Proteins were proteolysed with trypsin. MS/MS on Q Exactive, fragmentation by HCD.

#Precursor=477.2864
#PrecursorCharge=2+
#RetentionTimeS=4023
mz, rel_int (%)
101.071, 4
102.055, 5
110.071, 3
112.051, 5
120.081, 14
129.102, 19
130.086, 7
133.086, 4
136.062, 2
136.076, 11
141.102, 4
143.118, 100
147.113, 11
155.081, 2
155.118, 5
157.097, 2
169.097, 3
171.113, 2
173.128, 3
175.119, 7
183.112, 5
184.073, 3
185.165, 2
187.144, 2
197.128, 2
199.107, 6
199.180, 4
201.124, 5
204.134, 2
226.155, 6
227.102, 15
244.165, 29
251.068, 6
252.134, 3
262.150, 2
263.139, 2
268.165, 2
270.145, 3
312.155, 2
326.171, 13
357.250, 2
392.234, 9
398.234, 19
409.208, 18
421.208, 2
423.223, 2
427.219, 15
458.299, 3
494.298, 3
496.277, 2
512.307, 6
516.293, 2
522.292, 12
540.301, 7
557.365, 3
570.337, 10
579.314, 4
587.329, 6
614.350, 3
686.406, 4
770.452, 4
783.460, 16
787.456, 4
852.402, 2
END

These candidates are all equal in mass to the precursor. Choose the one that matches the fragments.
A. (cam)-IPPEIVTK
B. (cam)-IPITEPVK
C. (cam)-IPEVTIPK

C
b and y ion matches: 6 for A, 6 for B and 11 for C.

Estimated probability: 90%
Identified fragments:
imm(E)	102.06
y1-H2O	129.10
y1-NH3	130.09
a1	143.12
y1	147.11
b1	171.11
y2-H2O	226.16
y2	244.17
b2	268.17
internal PEV	326.17
y3	357.25
y7^2+	392.23
internal PEVT	427.22
y4	458.30
b4	496.28
internal PEVTI	540.30
y5	557.37
b5-H2O	579.31
y6	686.41
y7	783.46